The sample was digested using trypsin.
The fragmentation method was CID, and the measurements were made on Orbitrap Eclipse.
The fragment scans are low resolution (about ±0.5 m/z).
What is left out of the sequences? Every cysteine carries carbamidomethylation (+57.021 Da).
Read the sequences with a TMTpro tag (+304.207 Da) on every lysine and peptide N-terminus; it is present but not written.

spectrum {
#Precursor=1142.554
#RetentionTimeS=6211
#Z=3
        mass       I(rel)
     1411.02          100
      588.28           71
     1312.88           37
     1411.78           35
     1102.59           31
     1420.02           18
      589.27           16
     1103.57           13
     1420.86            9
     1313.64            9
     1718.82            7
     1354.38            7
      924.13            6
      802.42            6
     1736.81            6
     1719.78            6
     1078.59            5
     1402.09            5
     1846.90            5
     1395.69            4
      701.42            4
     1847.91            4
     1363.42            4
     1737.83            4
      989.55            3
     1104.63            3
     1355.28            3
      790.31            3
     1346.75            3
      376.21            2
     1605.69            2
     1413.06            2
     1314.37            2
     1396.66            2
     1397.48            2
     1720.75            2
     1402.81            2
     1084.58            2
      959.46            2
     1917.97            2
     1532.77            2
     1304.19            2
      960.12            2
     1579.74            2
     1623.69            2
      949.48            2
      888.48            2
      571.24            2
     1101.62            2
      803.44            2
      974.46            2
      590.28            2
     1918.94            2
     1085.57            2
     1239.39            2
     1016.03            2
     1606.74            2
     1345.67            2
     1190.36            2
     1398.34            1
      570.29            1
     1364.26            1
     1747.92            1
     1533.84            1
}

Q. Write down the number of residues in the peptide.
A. A total of 27 residues.

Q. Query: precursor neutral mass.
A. 3424.640 Da, obtained as 3 × (m/z − 1.00728).

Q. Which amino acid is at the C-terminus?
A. Arginine, written R.

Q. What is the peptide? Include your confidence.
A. LCYFTLPFGESQVAICDGNFTIPDNSR, probability 99%

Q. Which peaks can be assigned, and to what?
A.
  376.21 y3 +NSR
  588.28 y5 +PD
  701.42 y6 +I
  802.42 y7 +T
  949.48 y8 +F
  1395.69 y12
  1579.74 y14 +AI
  790.31 y14++
  888.48 b4
  989.55 b5 +T
  1102.59 b6 +L
  1346.75 b8 +PF
  1532.77 b10 +GE
  1747.92 b12 +SQ
  1846.90 b13 +V
  924.13 b13++
  1917.97 b14 +A
  959.46 b14++
  1312.88 b20++
  1363.42 b21++ +T
  1420.02 b22++ +I
  1084.58 b6-H2O
  1354.38 b21-H2O++
  1411.02 b22-H2O++
  589.27 y5 13C
  803.44 y7 13C
  1085.57 b6-H2O 13C
  1396.66 y12 13C
  1533.84 b10 13C
  1847.91 b13 13C
  1918.94 b14 13C

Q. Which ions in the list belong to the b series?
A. b4, b5, b6, b8, b10, b12, b13, b14, b20, b21 and b22.

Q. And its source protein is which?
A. AP2-associated protein kinase 1 (AAK1, Q2M2I8), residues 255 to 281.